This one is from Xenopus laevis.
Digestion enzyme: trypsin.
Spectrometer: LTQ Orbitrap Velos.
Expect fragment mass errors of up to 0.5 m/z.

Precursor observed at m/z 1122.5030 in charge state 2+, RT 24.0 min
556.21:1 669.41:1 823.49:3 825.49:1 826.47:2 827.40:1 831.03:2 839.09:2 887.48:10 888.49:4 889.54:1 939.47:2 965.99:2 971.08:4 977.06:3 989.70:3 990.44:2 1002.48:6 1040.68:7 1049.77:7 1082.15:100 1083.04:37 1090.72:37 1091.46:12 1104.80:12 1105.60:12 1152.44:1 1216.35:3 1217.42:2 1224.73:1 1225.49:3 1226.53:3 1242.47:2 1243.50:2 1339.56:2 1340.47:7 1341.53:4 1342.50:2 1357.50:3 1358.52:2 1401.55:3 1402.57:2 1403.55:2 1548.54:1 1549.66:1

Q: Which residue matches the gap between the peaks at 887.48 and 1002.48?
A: Gap: 115.00 | Match: aspartate (D) | Residue mass: 115.03

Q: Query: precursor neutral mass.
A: Computed: 2242.991 Da. Method: (m/z − 1.00728) × 2.

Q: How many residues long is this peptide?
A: Length: 18 residues.

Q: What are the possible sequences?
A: QYFEQFGKVDDAM[Oxidation]LM[Oxidation]FDK
How sure: confident, 99%

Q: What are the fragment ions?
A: 556.21 (y4+), 826.47 (b6-NH3+), 827.40 (b6-NH3+ iso1), 887.48 (y7+), 888.49 (y7+ iso1), 977.06 (y16++), 1002.48 (y8+), 1216.35 (y10+), 1217.42 (y10+ iso1), 1225.49 (b10-NH3+), 1226.53 (b10-NH3+ iso1), 1340.47 (b11-NH3+), 1341.53 (b11-NH3+ iso1), 1357.50 (b11+), 1358.52 (b11+ iso1), 1401.55 (y12+), 1402.57 (y12+ iso1)

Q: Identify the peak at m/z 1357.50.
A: The signal at m/z 1357.50 corresponds to b11+, namely the first 11 residues (QYFEQFGKVDD), charge 1+.

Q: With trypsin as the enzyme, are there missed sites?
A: Total missed: 1 (after K8).

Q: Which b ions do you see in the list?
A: b11.